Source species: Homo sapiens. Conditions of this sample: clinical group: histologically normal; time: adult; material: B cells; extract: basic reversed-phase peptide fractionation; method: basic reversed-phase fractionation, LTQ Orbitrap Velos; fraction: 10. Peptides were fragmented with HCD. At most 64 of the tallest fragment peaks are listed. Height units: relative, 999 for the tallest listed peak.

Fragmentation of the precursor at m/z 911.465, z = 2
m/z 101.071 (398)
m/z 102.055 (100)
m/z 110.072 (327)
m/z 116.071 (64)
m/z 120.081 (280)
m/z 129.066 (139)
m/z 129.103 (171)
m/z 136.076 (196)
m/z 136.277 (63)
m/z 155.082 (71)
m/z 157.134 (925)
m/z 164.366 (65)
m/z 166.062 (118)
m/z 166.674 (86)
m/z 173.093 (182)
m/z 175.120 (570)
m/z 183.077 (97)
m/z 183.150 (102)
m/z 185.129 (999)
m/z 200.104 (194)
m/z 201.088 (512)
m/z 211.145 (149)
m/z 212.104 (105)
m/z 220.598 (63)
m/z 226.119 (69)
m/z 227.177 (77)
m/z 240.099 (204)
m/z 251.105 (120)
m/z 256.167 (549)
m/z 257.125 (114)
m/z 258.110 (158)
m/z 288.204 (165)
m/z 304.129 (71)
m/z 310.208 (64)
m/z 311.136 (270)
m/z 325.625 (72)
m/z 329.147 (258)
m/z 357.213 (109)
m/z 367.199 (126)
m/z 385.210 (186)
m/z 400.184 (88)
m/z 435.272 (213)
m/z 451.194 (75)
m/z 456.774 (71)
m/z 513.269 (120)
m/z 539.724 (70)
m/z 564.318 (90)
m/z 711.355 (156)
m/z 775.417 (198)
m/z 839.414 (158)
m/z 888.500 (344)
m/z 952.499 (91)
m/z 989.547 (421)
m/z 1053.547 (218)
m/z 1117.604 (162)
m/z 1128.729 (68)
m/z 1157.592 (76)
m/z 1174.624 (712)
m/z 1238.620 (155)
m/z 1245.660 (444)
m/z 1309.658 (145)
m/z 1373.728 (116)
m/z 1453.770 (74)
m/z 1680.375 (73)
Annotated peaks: 101.071 -> imm Q; 102.055 -> imm E; 120.081 -> imm F; 157.134 -> a2; 175.120 -> y1; 185.129 -> b2; 256.167 -> b3; 257.125 -> int(QAG); 288.204 -> y2; 311.136 -> int(AEQ-H2O); 329.147 -> int(AEQ); 357.213 -> a4; 367.199 -> b4-H2O; 385.210 -> b4; 400.184 -> int(AEQA); 435.272 -> y3; 513.269 -> b5; 564.318 -> y4; 711.355 -> y5; 775.417 -> y6-CH4SO; 839.414 -> y6; 888.500 -> y7-CH4SO; 952.499 -> y7; 989.547 -> y8-CH4SO; 1053.547 -> y8; 1117.604 -> y9-CH4SO; 1174.624 -> y10-CH4SO; 1238.620 -> y10; 1245.660 -> y11-CH4SO; 1309.658 -> y11; 1373.728 -> y12-CH4SO
Call: ALAEQAGQTLQM(ox)EFLR
Estimated confidence: 0.99
PTMs: oxidation on M12 | Formula: C78H128N22O26S | Explained intensity: 69% | Backbone bonds with an ion: 13 of 15 | Precursor neutral mass: 1820.915 Da | Order not fixed by the main ion series: A1-L2, G7-Q8